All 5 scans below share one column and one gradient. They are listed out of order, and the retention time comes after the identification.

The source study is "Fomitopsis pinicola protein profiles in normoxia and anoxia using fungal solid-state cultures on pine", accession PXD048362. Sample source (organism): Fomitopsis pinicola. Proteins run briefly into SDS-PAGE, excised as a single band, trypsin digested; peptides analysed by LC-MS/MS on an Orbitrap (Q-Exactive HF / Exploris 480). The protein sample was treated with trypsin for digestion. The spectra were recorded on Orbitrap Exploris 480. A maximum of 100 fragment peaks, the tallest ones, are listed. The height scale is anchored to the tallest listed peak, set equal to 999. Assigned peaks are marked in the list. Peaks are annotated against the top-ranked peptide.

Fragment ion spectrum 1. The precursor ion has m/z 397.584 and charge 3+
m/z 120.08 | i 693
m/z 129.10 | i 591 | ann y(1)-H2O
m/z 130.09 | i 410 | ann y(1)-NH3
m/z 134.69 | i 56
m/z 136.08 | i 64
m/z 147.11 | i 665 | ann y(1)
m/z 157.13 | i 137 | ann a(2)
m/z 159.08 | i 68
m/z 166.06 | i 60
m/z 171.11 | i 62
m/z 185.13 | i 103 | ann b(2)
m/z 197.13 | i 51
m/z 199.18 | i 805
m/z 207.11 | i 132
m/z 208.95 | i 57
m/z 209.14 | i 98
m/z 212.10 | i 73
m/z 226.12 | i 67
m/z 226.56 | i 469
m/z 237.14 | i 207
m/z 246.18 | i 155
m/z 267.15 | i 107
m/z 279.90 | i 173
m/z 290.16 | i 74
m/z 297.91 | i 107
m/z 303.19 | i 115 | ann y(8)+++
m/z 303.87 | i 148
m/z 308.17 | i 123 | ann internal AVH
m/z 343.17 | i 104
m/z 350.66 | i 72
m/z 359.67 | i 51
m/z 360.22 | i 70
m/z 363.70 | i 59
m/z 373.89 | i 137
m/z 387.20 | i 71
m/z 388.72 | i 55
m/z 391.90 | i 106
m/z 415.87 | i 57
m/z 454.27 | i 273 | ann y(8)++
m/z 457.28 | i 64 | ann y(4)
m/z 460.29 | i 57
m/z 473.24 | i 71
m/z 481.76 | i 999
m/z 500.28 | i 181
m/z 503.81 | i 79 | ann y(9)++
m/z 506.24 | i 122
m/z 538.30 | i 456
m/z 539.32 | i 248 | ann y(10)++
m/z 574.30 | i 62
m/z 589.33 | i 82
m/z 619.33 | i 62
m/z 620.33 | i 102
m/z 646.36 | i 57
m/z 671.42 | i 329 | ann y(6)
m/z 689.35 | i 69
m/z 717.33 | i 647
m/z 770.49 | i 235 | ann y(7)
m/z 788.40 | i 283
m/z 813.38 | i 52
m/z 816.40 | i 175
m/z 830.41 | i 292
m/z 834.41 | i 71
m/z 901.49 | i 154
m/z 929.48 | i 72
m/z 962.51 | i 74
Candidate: IAVHVTIRGPK
Certainty: near certain
tR = 23.8 min

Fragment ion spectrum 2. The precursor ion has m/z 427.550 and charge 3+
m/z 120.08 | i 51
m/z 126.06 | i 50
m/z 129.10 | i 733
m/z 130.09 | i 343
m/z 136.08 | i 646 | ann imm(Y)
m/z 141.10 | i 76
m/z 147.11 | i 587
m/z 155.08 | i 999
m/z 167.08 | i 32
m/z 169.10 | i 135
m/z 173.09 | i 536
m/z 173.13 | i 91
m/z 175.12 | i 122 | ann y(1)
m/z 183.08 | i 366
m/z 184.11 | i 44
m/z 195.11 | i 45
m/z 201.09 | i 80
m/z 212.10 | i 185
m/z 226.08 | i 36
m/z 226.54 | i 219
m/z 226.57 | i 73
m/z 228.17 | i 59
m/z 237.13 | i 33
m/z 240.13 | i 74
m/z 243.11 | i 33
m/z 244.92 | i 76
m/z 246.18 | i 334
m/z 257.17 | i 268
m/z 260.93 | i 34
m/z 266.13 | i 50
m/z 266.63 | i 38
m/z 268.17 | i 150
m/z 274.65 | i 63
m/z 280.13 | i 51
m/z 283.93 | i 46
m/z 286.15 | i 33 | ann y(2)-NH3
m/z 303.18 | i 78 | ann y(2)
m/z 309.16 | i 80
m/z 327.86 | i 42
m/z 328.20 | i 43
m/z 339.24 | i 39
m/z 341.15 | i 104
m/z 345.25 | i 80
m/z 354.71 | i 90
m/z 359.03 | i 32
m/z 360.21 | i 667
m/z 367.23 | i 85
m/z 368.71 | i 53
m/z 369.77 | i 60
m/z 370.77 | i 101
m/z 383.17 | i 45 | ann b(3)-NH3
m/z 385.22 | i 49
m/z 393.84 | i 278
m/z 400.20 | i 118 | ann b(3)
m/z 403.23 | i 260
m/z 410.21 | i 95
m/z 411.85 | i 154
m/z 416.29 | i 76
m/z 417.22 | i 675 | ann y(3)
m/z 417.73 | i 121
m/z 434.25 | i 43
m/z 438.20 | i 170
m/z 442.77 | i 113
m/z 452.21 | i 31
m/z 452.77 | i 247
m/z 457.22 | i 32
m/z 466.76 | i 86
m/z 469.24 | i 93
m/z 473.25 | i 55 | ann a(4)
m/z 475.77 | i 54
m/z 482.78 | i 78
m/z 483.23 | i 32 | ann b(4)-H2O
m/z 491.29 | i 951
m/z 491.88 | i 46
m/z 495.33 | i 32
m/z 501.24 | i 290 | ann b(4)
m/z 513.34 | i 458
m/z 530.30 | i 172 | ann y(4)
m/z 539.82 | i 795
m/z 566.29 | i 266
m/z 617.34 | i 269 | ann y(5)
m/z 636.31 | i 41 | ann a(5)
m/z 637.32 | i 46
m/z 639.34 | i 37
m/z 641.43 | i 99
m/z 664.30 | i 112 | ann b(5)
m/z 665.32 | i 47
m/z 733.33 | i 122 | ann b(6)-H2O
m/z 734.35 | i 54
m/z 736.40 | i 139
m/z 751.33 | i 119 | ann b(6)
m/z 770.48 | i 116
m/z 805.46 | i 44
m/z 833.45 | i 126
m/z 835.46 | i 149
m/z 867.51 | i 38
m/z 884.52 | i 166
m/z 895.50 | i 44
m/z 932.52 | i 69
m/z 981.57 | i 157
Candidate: NRETYSINQR
Certainty: near certain
Probable co-eluting peptide: EAPPNEKPAVVK (3+, m/z 426.91): 147.11 is y(1) | 201.09 is b(2) | 246.18 is y(2) | 345.25 is y(3) | 416.29 is y(4) | 513.34 is y(5) | 641.43 is y(6) | 770.48 is y(7) | 884.52 is y(8) | 981.57 is y(9)
tR = 14.4 min

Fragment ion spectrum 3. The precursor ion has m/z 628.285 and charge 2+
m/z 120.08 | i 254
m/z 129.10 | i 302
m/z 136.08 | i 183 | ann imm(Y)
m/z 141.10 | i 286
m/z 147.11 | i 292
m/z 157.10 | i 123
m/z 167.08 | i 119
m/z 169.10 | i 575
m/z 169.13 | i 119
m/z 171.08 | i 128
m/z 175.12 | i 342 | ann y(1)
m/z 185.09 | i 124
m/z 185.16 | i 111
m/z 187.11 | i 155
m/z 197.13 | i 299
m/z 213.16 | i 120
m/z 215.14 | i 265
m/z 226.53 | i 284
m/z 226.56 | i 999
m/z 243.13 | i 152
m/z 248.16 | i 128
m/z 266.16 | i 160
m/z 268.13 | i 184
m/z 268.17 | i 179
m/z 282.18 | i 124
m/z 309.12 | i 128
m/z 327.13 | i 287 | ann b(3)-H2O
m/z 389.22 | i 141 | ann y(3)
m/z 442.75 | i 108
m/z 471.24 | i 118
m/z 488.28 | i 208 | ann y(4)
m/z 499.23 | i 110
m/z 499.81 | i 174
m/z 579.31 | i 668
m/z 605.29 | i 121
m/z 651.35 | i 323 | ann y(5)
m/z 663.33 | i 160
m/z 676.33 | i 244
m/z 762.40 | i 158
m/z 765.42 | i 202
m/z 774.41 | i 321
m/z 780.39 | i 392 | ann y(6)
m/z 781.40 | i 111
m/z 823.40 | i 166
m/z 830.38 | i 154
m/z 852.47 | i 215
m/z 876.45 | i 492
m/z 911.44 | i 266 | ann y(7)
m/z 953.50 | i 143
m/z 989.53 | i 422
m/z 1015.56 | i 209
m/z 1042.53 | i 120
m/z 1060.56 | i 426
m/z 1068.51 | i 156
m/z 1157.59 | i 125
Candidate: ESQMEYVVDR
Certainty: near certain
tR = 38.2 min

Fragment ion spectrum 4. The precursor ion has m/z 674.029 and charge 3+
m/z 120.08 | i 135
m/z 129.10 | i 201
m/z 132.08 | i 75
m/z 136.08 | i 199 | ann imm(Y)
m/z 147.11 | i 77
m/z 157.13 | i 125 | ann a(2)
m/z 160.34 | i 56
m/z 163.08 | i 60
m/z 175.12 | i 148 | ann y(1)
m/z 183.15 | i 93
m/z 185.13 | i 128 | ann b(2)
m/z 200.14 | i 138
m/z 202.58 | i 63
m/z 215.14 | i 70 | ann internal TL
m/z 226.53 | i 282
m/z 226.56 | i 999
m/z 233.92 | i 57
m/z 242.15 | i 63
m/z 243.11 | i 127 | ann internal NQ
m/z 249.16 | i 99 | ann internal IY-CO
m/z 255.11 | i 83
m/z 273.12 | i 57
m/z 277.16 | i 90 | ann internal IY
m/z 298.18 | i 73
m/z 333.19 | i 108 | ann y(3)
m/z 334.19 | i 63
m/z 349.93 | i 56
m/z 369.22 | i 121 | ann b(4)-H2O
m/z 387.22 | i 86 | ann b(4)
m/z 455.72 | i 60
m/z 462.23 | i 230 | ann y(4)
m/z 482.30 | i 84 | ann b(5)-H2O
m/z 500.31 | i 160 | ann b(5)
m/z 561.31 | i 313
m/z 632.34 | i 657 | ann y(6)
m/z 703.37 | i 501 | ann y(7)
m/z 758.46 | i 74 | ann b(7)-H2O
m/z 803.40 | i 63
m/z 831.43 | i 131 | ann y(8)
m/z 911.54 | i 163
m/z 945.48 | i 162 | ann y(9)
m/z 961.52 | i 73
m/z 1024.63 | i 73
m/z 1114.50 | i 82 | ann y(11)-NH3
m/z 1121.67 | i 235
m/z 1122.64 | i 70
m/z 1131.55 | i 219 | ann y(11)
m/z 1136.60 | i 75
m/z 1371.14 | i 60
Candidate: LATTLIYLGENQAAVESAR
Certainty: near certain
tR = 74.2 min

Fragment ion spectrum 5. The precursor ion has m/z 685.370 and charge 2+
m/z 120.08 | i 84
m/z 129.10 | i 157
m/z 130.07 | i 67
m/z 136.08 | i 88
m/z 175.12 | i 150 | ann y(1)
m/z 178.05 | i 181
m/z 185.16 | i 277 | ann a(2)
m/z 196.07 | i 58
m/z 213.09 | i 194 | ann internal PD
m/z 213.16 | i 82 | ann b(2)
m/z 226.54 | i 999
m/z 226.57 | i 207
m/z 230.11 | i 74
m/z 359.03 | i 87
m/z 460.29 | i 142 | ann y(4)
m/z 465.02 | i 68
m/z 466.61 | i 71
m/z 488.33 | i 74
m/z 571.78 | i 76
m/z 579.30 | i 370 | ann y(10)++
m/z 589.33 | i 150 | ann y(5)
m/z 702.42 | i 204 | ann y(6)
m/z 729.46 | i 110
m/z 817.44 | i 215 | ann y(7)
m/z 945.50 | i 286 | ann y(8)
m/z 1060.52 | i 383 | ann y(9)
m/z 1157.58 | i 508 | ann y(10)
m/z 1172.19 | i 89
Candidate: IVPDQDLETIAR
Certainty: near certain
tR = 54.0 min